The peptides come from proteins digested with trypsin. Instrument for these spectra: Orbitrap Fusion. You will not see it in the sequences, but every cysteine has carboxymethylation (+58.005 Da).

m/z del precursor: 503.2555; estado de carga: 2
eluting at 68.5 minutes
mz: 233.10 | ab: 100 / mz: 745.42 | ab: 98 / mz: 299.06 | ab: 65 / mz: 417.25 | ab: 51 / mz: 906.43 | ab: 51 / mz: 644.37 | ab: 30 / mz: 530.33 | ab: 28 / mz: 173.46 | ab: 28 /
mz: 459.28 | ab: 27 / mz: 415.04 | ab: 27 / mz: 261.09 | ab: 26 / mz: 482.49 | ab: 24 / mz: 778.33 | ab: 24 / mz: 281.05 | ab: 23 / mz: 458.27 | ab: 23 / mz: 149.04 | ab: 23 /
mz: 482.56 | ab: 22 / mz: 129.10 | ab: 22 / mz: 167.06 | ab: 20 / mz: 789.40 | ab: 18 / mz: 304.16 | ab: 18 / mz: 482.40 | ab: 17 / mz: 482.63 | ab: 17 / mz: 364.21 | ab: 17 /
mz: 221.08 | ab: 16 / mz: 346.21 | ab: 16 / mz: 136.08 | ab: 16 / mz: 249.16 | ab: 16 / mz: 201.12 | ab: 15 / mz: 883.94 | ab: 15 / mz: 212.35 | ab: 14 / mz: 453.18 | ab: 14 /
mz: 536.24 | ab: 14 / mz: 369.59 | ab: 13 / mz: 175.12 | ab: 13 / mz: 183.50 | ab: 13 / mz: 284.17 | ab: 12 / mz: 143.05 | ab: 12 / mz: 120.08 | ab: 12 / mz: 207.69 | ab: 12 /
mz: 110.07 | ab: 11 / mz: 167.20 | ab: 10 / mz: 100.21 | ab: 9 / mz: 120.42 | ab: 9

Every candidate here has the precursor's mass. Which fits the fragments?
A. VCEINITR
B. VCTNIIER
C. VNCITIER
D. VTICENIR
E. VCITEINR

It's B: VCTNIIER. b and y ions with a match: 4 for A, 8 for B, 4 for C, 3 for D and 4 for E.

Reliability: 99%
Peaks accounted for: [(175.12, "y1 +R"), (304.16, "y2 +E"), (417.25, "y3 +I"), (530.33, "y4 +I"), (644.37, "y5 +N"), (745.42, "y6 +T"), (906.43, "y7 +C"), (261.09, "b2 +VC"), (364.21, "y6-H2O++"), (233.10, "a2")]